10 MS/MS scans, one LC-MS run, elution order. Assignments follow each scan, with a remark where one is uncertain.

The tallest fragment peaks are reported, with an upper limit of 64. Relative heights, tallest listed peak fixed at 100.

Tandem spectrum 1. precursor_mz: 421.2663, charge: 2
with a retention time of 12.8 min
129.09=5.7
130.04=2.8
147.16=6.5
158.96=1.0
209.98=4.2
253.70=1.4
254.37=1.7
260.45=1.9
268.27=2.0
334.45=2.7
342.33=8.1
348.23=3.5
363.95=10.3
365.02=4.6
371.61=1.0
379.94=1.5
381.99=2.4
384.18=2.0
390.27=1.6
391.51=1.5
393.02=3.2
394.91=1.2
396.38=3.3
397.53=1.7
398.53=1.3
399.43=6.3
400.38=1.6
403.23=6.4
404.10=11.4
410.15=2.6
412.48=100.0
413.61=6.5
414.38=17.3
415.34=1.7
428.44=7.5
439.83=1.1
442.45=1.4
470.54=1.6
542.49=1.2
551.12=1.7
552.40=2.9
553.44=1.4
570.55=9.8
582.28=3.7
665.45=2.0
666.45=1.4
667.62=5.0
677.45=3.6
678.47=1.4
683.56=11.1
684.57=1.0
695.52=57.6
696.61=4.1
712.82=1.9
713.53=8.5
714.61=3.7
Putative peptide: GTIRPGLK
Est. probability: 85%
Modifications: none | Monoisotopic mass: 840.5181 Da | Backbone bonds with an ion: 6 of 7
Marked peaks:
129.09=5.7 unknown
130.04=2.8 unknown
147.16=6.5 y1
158.96=1.0 unknown
209.98=4.2 unknown
253.70=1.4 unknown
254.37=1.7 unknown
260.45=1.9 unknown
268.27=2.0 unknown
334.45=2.7 unknown
342.33=8.1 y6++
348.23=3.5 unknown
363.95=10.3 unknown
365.02=4.6 unknown
371.61=1.0 unknown
379.94=1.5 unknown
381.99=2.4 unknown
384.18=2.0 unknown
390.27=1.6 unknown
391.51=1.5 unknown
393.02=3.2 y7++
394.91=1.2 unknown
396.38=3.3 y4-H2O
397.53=1.7 unknown
398.53=1.3 unknown
399.43=6.3 unknown
400.38=1.6 unknown
403.23=6.4 unknown
404.10=11.4 unknown
410.15=2.6 unknown
412.48=100.0 precursor-H2O++
413.61=6.5 unknown
414.38=17.3 y4
415.34=1.7 y4 M+1
428.44=7.5 b4
439.83=1.1 unknown
442.45=1.4 unknown
470.54=1.6 unknown
542.49=1.2 unknown
551.12=1.7 unknown
552.40=2.9 unknown
553.44=1.4 unknown
570.55=9.8 y5
582.28=3.7 b6
665.45=2.0 unknown
666.45=1.4 unknown
667.62=5.0 unknown
677.45=3.6 b7-H2O
678.47=1.4 unknown
683.56=11.1 y6
684.57=1.0 y6 M+1
695.52=57.6 b7
696.61=4.1 b7 M+1
712.82=1.9 unknown
713.53=8.5 unknown
714.61=3.7 unknown

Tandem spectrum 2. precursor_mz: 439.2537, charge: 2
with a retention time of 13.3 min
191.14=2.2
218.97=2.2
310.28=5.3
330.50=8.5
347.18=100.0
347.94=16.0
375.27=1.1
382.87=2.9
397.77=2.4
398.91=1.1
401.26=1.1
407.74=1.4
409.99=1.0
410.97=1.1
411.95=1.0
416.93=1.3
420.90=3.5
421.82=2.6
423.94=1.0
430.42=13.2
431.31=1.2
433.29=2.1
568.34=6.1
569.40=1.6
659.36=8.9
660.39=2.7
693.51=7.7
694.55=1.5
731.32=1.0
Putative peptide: unassigned

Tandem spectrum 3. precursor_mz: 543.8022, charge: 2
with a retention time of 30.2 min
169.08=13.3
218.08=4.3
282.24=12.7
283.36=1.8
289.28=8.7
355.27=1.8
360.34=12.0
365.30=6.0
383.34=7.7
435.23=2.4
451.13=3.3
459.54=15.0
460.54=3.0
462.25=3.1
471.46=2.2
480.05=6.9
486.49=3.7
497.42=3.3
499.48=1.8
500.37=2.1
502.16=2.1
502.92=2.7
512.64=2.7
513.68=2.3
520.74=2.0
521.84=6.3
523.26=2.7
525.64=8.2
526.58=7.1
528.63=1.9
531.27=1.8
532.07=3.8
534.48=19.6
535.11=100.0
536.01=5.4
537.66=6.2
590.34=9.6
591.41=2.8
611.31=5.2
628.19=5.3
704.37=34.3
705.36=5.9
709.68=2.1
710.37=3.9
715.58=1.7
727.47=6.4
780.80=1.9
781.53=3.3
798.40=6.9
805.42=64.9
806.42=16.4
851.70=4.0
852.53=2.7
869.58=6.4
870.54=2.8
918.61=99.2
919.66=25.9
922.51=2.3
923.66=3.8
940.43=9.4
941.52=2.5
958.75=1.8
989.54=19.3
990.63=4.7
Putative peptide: PALTNMVAAAK
Est. probability: 90%
Modifications: none | Monoisotopic mass: 1085.5903 Da | Backbone bonds with an ion: 10 of 10
Marked peaks:
169.08=13.3 b2
218.08=4.3 y2
282.24=12.7 b3
283.36=1.8 unknown
289.28=8.7 y3
355.27=1.8 unknown
360.34=12.0 y4
365.30=6.0 b4-H2O
383.34=7.7 b4
435.23=2.4 unknown
451.13=3.3 unknown
459.54=15.0 y5
460.54=3.0 y5 M+1
462.25=3.1 unknown
471.46=2.2 unknown
480.05=6.9 unknown
486.49=3.7 unknown
497.42=3.3 b5
499.48=1.8 unknown
500.37=2.1 unknown
502.16=2.1 unknown
502.92=2.7 unknown
512.64=2.7 unknown
513.68=2.3 unknown
520.74=2.0 unknown
521.84=6.3 unknown
523.26=2.7 unknown
525.64=8.2 unknown
526.58=7.1 unknown
528.63=1.9 unknown
531.27=1.8 unknown
532.07=3.8 unknown
534.48=19.6 unknown
535.11=100.0 precursor-H2O++
536.01=5.4 unknown
537.66=6.2 unknown
590.34=9.6 y6
591.41=2.8 y6 M+1
611.31=5.2 b6-NH3
628.19=5.3 unknown
704.37=34.3 y7
705.36=5.9 y7 M+1
709.68=2.1 unknown
710.37=3.9 b7-NH3
715.58=1.7 unknown
727.47=6.4 b7
780.80=1.9 unknown
781.53=3.3 b8-NH3
798.40=6.9 b8
805.42=64.9 y8
806.42=16.4 y8 M+1
851.70=4.0 unknown
852.53=2.7 unknown
869.58=6.4 b9
870.54=2.8 b9 M+1
918.61=99.2 y9
919.66=25.9 y9 M+1
922.51=2.3 b10-H2O
923.66=3.8 b10-NH3
940.43=9.4 b10
941.52=2.5 b10 M+1
958.75=1.8 unknown
989.54=19.3 y10
990.63=4.7 y10 M+1

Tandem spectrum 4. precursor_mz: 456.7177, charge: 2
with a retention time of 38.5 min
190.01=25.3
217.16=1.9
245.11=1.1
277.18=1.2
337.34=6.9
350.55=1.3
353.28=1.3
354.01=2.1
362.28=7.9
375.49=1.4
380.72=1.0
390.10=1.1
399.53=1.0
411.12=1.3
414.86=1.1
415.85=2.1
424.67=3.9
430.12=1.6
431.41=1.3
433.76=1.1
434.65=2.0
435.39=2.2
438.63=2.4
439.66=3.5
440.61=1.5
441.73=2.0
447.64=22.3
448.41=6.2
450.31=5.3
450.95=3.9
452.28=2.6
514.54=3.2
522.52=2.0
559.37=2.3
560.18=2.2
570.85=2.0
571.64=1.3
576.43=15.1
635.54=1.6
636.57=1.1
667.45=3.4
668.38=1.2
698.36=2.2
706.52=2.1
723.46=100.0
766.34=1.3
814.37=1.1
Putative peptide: (+42.01)-M(+15.99)M(+15.99)SSRVK
Est. probability: 35%
Marked peaks:
190.01=25.3 b1
217.16=1.9 unknown
245.11=1.1 unknown
277.18=1.2 unknown
337.34=6.9 b2
350.55=1.3 unknown
353.28=1.3 unknown
354.01=2.1 unknown
362.28=7.9 y6++
375.49=1.4 unknown
380.72=1.0 unknown
390.10=1.1 unknown
399.53=1.0 unknown
411.12=1.3 unknown
414.86=1.1 unknown
415.85=2.1 unknown
424.67=3.9 unknown
430.12=1.6 unknown
431.41=1.3 unknown
433.76=1.1 unknown
434.65=2.0 unknown
435.39=2.2 unknown
438.63=2.4 unknown
439.66=3.5 unknown
440.61=1.5 unknown
441.73=2.0 unknown
447.64=22.3 precursor-H2O++
448.41=6.2 unknown
450.31=5.3 unknown
450.95=3.9 unknown
452.28=2.6 unknown
514.54=3.2 unknown
522.52=2.0 unknown
559.37=2.3 y5-NH3
560.18=2.2 unknown
570.85=2.0 unknown
571.64=1.3 unknown
576.43=15.1 y5
635.54=1.6 unknown
636.57=1.1 unknown
667.45=3.4 b5
668.38=1.2 b5 M+1
698.36=2.2 unknown
706.52=2.1 y6-NH3
723.46=100.0 y6
766.34=1.3 unknown
814.37=1.1 unknown

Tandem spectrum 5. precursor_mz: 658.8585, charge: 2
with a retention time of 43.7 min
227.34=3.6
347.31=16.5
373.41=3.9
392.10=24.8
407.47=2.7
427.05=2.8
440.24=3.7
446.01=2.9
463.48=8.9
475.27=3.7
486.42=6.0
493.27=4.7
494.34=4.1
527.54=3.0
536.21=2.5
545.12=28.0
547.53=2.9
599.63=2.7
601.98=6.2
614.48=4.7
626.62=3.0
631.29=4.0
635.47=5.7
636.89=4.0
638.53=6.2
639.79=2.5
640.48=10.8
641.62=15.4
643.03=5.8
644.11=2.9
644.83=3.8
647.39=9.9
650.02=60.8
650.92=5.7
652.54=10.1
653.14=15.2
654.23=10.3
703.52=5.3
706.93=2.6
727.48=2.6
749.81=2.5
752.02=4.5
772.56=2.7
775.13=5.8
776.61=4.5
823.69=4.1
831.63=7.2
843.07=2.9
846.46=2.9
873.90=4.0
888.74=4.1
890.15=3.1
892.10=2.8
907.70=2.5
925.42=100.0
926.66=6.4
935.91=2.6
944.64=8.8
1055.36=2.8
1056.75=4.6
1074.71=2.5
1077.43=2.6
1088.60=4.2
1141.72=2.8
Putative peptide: DLYPTLQLPEK
Est. probability: 99%
Modifications: none | Monoisotopic mass: 1315.7024 Da | Backbone bonds with an ion: 6 of 10
Marked peaks:
227.34=3.6 unknown
347.31=16.5 unknown
373.41=3.9 y3
392.10=24.8 b3
407.47=2.7 unknown
427.05=2.8 unknown
440.24=3.7 unknown
446.01=2.9 unknown
463.48=8.9 y8++
475.27=3.7 unknown
486.42=6.0 y4
493.27=4.7 unknown
494.34=4.1 unknown
527.54=3.0 unknown
536.21=2.5 unknown
545.12=28.0 y9++
547.53=2.9 unknown
599.63=2.7 unknown
601.98=6.2 unknown
614.48=4.7 y5
626.62=3.0 unknown
631.29=4.0 unknown
635.47=5.7 unknown
636.89=4.0 unknown
638.53=6.2 unknown
639.79=2.5 unknown
640.48=10.8 unknown
641.62=15.4 unknown
643.03=5.8 unknown
644.11=2.9 unknown
644.83=3.8 unknown
647.39=9.9 unknown
650.02=60.8 precursor-H2O++
650.92=5.7 unknown
652.54=10.1 unknown
653.14=15.2 unknown
654.23=10.3 unknown
703.52=5.3 b6
706.93=2.6 unknown
727.48=2.6 y6
749.81=2.5 unknown
752.02=4.5 unknown
772.56=2.7 unknown
775.13=5.8 unknown
776.61=4.5 unknown
823.69=4.1 unknown
831.63=7.2 b7
843.07=2.9 unknown
846.46=2.9 unknown
873.90=4.0 unknown
888.74=4.1 unknown
890.15=3.1 unknown
892.10=2.8 unknown
907.70=2.5 y8-H2O
925.42=100.0 y8
926.66=6.4 unknown
935.91=2.6 unknown
944.64=8.8 b8
1055.36=2.8 unknown
1056.75=4.6 unknown
1074.71=2.5 unknown
1077.43=2.6 unknown
1088.60=4.2 unknown
1141.72=2.8 unknown

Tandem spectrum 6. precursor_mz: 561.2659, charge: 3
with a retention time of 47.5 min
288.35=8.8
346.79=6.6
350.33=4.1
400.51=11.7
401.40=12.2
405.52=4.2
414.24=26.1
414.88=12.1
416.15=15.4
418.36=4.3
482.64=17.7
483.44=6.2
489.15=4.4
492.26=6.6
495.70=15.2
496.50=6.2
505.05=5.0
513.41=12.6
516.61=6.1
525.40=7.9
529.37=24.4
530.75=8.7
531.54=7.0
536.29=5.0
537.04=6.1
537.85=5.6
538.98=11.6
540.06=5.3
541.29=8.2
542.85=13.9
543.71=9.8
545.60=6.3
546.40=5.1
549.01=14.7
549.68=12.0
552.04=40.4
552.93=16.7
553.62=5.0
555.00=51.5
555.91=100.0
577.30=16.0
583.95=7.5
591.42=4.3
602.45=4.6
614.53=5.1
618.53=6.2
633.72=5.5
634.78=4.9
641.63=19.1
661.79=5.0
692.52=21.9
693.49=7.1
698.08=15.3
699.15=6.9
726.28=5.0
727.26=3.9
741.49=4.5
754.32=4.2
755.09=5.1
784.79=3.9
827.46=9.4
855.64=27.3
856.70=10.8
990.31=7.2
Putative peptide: unidentified

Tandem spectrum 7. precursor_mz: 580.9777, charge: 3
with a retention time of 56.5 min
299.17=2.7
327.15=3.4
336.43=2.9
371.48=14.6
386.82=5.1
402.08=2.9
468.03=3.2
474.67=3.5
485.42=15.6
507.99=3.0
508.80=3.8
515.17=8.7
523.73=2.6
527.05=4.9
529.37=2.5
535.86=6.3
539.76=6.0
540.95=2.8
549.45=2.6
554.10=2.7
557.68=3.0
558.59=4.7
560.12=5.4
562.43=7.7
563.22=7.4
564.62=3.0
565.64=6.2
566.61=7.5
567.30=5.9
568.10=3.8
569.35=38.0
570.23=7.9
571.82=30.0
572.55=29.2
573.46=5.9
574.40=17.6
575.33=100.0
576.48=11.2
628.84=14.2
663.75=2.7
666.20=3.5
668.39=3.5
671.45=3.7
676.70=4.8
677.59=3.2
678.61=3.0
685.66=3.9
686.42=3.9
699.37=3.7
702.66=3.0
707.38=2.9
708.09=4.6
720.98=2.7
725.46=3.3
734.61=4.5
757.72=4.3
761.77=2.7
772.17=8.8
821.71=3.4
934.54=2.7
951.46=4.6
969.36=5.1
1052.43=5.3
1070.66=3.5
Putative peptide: YYTISDLLTVSNPVR
Est. probability: 99%
Modifications: none | Monoisotopic mass: 1739.9094 Da | Backbone bonds with an ion: 6 of 14
Marked peaks:
299.17=2.7 a2
327.15=3.4 b2
336.43=2.9 unknown
371.48=14.6 y3
386.82=5.1 y7++
402.08=2.9 unknown
468.03=3.2 unknown
474.67=3.5 unknown
485.42=15.6 y4 or b8++
507.99=3.0 unknown
508.80=3.8 unknown
515.17=8.7 unknown
523.73=2.6 unknown
527.05=4.9 unknown
529.37=2.5 unknown
535.86=6.3 unknown
539.76=6.0 unknown
540.95=2.8 unknown
549.45=2.6 unknown
554.10=2.7 unknown
557.68=3.0 unknown
558.59=4.7 unknown
560.12=5.4 unknown
562.43=7.7 unknown
563.22=7.4 unknown
564.62=3.0 unknown
565.64=6.2 unknown
566.61=7.5 unknown
567.30=5.9 unknown
568.10=3.8 unknown
569.35=38.0 unknown
570.23=7.9 unknown
571.82=30.0 unknown
572.55=29.2 y5
573.46=5.9 y5 M+1
574.40=17.6 unknown
575.33=100.0 precursor-H2O+++
576.48=11.2 unknown
628.84=14.2 b11++
663.75=2.7 unknown
666.20=3.5 unknown
668.39=3.5 unknown
671.45=3.7 y6
676.70=4.8 unknown
677.59=3.2 unknown
678.61=3.0 unknown
685.66=3.9 unknown
686.42=3.9 unknown
699.37=3.7 unknown
702.66=3.0 unknown
707.38=2.9 unknown
708.09=4.6 y13++
720.98=2.7 unknown
725.46=3.3 unknown
734.61=4.5 unknown
757.72=4.3 unknown
761.77=2.7 unknown
772.17=8.8 y7
821.71=3.4 unknown
934.54=2.7 unknown
951.46=4.6 unknown
969.36=5.1 b8
1052.43=5.3 unknown
1070.66=3.5 b9

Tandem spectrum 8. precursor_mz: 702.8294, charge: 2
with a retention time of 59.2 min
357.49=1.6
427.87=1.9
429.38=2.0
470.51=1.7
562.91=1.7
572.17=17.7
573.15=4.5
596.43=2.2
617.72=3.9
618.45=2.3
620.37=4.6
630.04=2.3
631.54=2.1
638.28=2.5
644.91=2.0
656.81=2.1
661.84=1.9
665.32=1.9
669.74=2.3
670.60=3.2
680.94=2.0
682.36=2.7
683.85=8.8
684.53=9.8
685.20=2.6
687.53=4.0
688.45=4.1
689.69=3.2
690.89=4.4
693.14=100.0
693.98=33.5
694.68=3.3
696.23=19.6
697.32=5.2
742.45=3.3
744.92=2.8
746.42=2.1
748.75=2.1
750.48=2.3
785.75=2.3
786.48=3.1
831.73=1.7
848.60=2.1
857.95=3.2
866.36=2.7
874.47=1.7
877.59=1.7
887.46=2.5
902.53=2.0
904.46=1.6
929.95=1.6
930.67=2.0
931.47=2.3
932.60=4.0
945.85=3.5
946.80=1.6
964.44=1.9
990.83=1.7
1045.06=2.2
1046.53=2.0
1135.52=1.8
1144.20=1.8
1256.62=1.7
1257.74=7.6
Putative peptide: no confident match

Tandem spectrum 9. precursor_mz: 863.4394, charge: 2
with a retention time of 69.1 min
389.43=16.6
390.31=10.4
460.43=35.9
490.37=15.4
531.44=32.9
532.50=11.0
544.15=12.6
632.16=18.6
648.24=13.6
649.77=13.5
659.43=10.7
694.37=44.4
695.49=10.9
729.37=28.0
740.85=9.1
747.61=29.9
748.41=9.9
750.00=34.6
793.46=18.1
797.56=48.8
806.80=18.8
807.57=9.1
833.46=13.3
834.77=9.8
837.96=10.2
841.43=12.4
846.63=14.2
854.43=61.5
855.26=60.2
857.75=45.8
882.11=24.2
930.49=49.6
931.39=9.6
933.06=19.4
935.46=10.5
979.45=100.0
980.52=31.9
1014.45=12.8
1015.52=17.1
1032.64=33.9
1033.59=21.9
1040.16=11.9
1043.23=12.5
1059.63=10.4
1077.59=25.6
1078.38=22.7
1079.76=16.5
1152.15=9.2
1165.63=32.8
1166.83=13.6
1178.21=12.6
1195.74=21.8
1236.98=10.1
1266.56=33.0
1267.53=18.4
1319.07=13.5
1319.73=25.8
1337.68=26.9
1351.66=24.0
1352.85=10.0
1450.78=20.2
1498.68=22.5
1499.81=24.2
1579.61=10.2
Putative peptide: NLFDASVDAVYAALEK
Est. probability: 99%
Modifications: none | Monoisotopic mass: 1724.8621 Da | Backbone bonds with an ion: 12 of 15
Marked peaks:
389.43=16.6 y3
390.31=10.4 unknown
460.43=35.9 y4
490.37=15.4 b4 or y9++
531.44=32.9 y5
532.50=11.0 y5 M+1
544.15=12.6 b5-NH3
632.16=18.6 unknown
648.24=13.6 b6
649.77=13.5 unknown
659.43=10.7 unknown
694.37=44.4 y6
695.49=10.9 y6 M+1
729.37=28.0 b7-H2O
740.85=9.1 unknown
747.61=29.9 b7
748.41=9.9 b7 M+1
750.00=34.6 y14++
793.46=18.1 y7
797.56=48.8 unknown
806.80=18.8 unknown
807.57=9.1 unknown
833.46=13.3 unknown
834.77=9.8 unknown
837.96=10.2 unknown
841.43=12.4 unknown
846.63=14.2 unknown
854.43=61.5 precursor-H2O++
855.26=60.2 unknown
857.75=45.8 unknown
882.11=24.2 unknown
930.49=49.6 unknown
931.39=9.6 unknown
933.06=19.4 unknown
935.46=10.5 unknown
979.45=100.0 y9
980.52=31.9 y9 M+1
1014.45=12.8 b10-H2O
1015.52=17.1 b10-NH3
1032.64=33.9 b10
1033.59=21.9 b10 M+1
1040.16=11.9 unknown
1043.23=12.5 unknown
1059.63=10.4 unknown
1077.59=25.6 unknown
1078.38=22.7 unknown
1079.76=16.5 unknown
1152.15=9.2 unknown
1165.63=32.8 y11
1166.83=13.6 y11 M+1
1178.21=12.6 unknown
1195.74=21.8 b11
1236.98=10.1 unknown
1266.56=33.0 b12
1267.53=18.4 b12 M+1
1319.07=13.5 unknown
1319.73=25.8 b13-H2O
1337.68=26.9 b13
1351.66=24.0 y13
1352.85=10.0 y13 M+1
1450.78=20.2 b14
1498.68=22.5 y14
1499.81=24.2 y14 M+1
1579.61=10.2 b15

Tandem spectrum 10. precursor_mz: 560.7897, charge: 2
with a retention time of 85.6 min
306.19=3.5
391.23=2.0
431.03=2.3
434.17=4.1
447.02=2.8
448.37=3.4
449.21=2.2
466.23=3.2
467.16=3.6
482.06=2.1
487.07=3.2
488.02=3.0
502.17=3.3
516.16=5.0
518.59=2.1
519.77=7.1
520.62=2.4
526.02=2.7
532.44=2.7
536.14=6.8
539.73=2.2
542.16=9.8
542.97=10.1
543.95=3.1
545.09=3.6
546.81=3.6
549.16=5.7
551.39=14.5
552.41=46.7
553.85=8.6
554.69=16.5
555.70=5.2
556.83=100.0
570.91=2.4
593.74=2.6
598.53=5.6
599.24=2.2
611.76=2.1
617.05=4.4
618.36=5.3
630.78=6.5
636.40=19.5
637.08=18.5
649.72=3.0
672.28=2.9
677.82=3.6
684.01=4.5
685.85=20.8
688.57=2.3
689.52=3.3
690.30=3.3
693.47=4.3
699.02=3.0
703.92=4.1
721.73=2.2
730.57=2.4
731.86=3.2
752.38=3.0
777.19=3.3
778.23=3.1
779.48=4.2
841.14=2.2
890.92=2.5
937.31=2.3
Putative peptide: no reliable match

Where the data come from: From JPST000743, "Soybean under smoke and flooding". Sample conditions: organism: Glycine max. Protease used: trypsin. Spectra were acquired on LTQ Orbitrap. Fragment m/z values are accurate only to about 0.5.